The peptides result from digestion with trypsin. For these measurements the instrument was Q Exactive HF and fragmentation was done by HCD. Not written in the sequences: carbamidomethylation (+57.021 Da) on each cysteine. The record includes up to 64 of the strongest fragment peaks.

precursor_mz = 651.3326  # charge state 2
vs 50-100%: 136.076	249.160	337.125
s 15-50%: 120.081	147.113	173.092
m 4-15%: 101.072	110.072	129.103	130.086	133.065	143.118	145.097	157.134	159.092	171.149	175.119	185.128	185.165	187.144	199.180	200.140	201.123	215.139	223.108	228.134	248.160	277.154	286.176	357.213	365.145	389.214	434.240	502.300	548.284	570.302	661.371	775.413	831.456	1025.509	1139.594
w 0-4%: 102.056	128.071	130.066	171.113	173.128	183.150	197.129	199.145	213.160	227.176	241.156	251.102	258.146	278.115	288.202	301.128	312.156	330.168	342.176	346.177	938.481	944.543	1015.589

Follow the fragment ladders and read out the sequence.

For the precursor at m/z 651.3326 in charge state 2+, the neutral mass is 1300.651 Da.

The y series is read from the C-terminus and starts from water plus a proton (19.018):
y1 147.113: +128.095 = K
y2 248.160: +101.047 = T
y3 434.240: +186.080 = W
y4 548.284: +114.044 = N
y5 661.371: +113.087 = L/I
y6 775.413: +114.042 = N
y7 938.481: +163.068 = Y
y8 1025.509: +87.028 = S
Remaining mass between the last y ion and MH+: 276.15 = perhaps L/I + Y (order unknown)

So far the sequence reads (276.15 Da)SYNLNWTK, with masses in place of the unread parts. Mass does not tell L from I, so L stands for either.

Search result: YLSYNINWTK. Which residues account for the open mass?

276.15 = YL (calculated 276.147)
Total: 1300.645 Da calculated, 1300.651 Da from the precursor.

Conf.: confident, 99%
Peak labels: {"147.113": "y1", "248.160": "y2", "434.240": "y3", "548.284": "y4", "661.371": "y5", "775.413": "y6", "938.481": "y7", "1025.509": "y8", "277.154": "b2", "129.103": "y1-18", "130.086": "y1-17", "346.177": "b3-18", "249.160": "a2", "342.176": "int NIN", "365.145": "int SYN", "136.076": "imm(Y)", "159.092": "imm(W)"}